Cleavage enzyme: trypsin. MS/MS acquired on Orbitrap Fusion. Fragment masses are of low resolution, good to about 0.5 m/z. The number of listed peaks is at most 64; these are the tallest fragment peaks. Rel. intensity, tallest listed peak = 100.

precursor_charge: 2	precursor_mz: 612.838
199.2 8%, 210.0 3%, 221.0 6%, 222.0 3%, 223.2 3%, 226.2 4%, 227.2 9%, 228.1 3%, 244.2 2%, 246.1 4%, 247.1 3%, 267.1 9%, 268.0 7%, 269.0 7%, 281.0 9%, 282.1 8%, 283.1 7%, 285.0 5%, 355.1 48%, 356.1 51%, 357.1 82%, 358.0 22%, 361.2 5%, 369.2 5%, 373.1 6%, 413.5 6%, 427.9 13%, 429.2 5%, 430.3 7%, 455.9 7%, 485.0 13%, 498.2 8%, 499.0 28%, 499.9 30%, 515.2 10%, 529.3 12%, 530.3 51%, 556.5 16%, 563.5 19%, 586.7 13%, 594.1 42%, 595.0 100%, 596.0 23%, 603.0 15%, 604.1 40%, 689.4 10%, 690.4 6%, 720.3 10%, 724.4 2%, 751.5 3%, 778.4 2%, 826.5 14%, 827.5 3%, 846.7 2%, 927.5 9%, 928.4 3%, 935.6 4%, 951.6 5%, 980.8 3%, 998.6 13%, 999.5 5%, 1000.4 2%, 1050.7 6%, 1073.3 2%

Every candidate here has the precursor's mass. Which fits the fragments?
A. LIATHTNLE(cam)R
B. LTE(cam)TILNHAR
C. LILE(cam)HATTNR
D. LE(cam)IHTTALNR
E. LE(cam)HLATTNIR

A: LIATHTNLE(cam)R. b and y ion matches: 12 for A, 3 for B, 6 for C, 3 for D and 4 for E.

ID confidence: 90%
What each peak is: 361.2 is y2, 689.4 is y5, 826.5 is y6, 927.5 is y7, 998.6 is y8, 499.9 is y8++, 556.5 is y9++, 227.2 is b2, 751.5 is b7, 1050.7 is b9, 199.2 is a2, 604.1 is prec-H2O++, 827.5 is y6 13C, 928.4 is y7 13C, 999.5 is y8 13C